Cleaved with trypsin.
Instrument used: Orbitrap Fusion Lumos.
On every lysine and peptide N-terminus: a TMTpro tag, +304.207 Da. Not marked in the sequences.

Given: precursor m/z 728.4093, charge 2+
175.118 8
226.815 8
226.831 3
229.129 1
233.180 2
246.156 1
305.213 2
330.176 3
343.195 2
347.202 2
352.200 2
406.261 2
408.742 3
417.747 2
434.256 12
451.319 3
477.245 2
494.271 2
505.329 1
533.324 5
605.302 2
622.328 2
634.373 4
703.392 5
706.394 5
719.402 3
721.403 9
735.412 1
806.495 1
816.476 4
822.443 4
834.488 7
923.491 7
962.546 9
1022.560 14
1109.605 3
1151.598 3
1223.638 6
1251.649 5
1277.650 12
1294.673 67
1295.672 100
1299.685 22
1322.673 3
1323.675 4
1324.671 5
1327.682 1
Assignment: EVTSIQFTAR
Estimated confidence: 99%
Modified residues: only the fixed ones
Precursor error: -0.9 ppm
Cleavages seen: 9 of 9
Residues the ladder does not order: none
Marked peaks:
175.12,y1
229.13,y2-NH3
246.16,y2
305.21,cleaved tag
330.18,y3-NH3
347.20,y3
406.26,a1
434.26,b1
477.25,y4-NH3
494.27,y4
505.33,a2
533.32,b2
605.30,y5-NH3
622.33,y5
634.37,b3
703.39,b4-H2O
719.40,parent-H2O++
721.40,b4
735.41,y6
806.50,a5
816.48,b5-H2O
822.44,y7
834.49,b5
923.49,y8
962.55,b6
1022.56,y9
1109.61,b7